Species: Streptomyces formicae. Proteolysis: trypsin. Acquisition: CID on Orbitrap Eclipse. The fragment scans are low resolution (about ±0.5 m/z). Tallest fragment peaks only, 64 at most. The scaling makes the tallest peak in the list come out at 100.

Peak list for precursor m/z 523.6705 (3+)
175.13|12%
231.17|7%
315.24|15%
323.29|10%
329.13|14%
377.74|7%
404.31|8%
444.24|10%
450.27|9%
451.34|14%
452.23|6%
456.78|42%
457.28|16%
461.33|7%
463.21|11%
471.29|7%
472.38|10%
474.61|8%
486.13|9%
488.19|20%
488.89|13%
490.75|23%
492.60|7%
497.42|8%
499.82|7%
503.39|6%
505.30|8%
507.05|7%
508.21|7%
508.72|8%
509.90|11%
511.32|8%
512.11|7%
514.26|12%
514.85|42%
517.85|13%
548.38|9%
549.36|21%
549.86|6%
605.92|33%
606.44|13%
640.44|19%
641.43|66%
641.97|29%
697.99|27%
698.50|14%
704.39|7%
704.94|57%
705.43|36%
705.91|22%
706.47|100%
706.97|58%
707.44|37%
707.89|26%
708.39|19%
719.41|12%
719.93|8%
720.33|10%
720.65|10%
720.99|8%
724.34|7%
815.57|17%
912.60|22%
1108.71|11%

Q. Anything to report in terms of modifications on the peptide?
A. Yes. The peptide carries the following: a TMTpro tag on the N-terminus.

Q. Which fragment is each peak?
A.
175.13: y1
231.17: b1++
329.13: b3++
377.74: b4++
456.78: y8++
461.33: b1
472.38: y4
497.42: y9-H2O++
499.82: b6++
517.85: precursor-H2O+++
549.36: b7++
605.92: b8++
640.44: b3-NH3
641.43: b9++
697.99: b10++
815.57: y7
912.60: y8
1108.71: y10

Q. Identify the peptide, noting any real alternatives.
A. [TMTpro]-RPVPPFVLALR
Certainty: very high

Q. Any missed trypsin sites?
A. No site was missed.

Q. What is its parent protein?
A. DUF6542 domain-containing protein (KY5_5181c, A0A291QER6), residues 56 to 66.

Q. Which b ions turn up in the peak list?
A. b1, b3, b4, b6, b7, b8, b9 and b10.